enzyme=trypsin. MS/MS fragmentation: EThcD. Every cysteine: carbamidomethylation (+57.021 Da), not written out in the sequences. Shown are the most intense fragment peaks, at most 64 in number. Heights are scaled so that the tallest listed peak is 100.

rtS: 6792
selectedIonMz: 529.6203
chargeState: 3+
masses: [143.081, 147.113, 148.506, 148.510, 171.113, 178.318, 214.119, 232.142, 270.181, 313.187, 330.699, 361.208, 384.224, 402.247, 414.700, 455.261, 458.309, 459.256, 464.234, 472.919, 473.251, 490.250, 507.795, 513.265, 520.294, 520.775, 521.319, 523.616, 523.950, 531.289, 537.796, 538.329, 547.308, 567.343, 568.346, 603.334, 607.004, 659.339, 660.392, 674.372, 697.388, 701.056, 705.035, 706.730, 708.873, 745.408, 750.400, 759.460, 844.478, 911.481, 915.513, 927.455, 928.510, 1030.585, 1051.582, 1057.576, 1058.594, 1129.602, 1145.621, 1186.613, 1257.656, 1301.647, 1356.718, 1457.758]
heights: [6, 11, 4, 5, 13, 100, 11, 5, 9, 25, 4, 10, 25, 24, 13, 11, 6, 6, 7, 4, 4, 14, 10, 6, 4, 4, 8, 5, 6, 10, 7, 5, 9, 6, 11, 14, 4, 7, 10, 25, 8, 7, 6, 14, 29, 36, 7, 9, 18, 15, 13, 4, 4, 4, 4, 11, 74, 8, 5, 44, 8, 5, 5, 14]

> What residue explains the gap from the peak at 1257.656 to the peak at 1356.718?
The two peaks differ by 99.062; this matches valine (V), residue mass 99.068.

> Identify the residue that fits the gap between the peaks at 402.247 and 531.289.
Difference 129.042, in line with glutamate (E) (residue mass 129.043).

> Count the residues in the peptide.
16 residues long.

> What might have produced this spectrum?
AVVDGAPAM[+15.9949]VLEAVTK
Confidence: 0.99
Close rivals: n/a

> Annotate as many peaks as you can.
147.113: y(1), 547.308: y(5), 660.392: y(6), 330.699: y(6) 2+, 759.460: y(7), 537.796: y(10) 2+, 1145.621: y(11), 659.339: y(13) 2+, 708.873: y(14) 2+, 472.919: y(14) 3+, 232.142: z(2), 402.247: z(4), 531.289: z(5), 1129.602: z(11), 1301.647: z(13), 750.400: z(15) 2+, 171.113: b(2), 270.181: b(3), 513.265: b(6), 927.455: b(10), 459.256: c(5), 1057.576: c(11), 1186.613: c(12), 1257.656: c(13), 1356.718: c(14), 1457.758: c(15), 523.616: parent-H2O 3+, 473.251: y(14) 3+ M+1, 523.950: parent-H2O 3+ M+1